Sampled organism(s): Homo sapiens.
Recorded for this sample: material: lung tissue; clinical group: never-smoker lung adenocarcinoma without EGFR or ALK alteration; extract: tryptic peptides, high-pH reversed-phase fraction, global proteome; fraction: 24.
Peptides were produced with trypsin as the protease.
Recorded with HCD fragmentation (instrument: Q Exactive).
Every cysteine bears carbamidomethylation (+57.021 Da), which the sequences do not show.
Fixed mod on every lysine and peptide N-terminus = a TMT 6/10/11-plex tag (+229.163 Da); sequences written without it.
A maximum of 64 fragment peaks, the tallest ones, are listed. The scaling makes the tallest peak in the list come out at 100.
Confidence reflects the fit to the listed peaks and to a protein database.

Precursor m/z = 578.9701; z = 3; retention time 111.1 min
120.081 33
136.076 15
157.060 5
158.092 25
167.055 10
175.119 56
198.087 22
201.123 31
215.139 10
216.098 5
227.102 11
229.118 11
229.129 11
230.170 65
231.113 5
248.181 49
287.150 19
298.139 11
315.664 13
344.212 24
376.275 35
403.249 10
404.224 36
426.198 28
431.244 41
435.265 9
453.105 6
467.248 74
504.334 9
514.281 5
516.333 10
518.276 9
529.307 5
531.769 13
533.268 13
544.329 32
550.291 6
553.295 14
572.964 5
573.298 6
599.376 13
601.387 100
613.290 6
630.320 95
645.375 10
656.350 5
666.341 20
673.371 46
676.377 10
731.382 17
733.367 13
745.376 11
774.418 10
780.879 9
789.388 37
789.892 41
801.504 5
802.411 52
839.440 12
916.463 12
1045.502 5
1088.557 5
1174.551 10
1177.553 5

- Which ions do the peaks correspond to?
  175.119 is y1, 404.224 is y4, 533.268 is y5, 630.320 is y6, 315.664 is y6^2, 467.248 is y8^2, 531.769 is y9^2, 344.212 is b1, 431.244 is b2, 544.329 is b3, 673.371 is b4, 802.411 is b5, 553.295 is b7^2, 666.341 is b9^2, 745.376 is b11^2, 158.092 is y1-17, 229.129 is y2-17, 613.290 is y6-17, 916.463 is y8-17, 1045.502 is y9-17, 1174.551 is y10-17, 656.350 is b4-17, 1088.557 is b7-17, 403.249 is a2, 516.333 is a3, 645.375 is a4, 774.418 is a5, 572.964 is precursor-18^3, 573.298 is precursor-17^3, 201.123 is int(SL), 227.102 is int(PE), 298.139 is int(PEA), 120.081 is immonium F, 230.170 is whole tag

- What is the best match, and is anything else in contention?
  NSLEEFRPEASAR, very strong, 99%

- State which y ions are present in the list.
  y1, y4, y5, y6, y8 and y9.